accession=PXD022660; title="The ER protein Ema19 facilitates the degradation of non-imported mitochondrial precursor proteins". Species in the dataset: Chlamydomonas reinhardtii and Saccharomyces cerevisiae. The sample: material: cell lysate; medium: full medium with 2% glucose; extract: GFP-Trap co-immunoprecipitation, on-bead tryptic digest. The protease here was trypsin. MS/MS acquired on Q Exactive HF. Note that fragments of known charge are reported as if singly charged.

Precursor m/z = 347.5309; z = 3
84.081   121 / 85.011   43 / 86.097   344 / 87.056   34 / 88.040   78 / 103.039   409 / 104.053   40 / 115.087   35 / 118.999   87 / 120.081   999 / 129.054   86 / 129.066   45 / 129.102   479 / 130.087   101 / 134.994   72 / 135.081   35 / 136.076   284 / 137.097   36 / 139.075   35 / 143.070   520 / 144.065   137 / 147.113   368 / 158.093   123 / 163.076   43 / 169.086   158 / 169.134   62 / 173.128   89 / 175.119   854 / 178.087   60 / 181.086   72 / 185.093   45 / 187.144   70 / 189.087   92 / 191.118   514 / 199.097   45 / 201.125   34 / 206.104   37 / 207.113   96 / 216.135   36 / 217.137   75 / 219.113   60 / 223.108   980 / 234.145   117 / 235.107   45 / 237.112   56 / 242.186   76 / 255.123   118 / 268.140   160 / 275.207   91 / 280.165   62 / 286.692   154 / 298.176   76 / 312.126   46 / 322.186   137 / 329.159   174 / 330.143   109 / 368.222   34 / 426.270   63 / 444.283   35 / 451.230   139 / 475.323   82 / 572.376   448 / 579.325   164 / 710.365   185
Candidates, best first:
1. AFSYPSLKK 99%
Modified residues: none | Elemental formula: C50H77N11O13 | Calculated monoisotopic mass: 1039.5702 Da | Precursor mass error: +0.6 ppm | Cleavages seen: 6 of 8 | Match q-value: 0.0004 | From protein: Translation initiation factor RLI1 (RLI1, Q03195) | Order not fixed by the main ion series: A1-F2, S6-L7
Peak annotations: 84.081 (imm K-NH3), 86.097 (imm L/I), 120.081 (imm F), 129.102 (y1-H2O), 130.087 (y1-NH3), 136.076 (imm Y), 147.113 (y1), 191.118 (a2), 219.113 (b2), 275.207 (y2), 280.165 (int(PSL-H2O)), 286.692 (y5(2+)), 298.176 (int(PSL)), 368.222 (y6(2+)), 426.270 (int(PSLK)), 475.323 (y4), 572.376 (y5)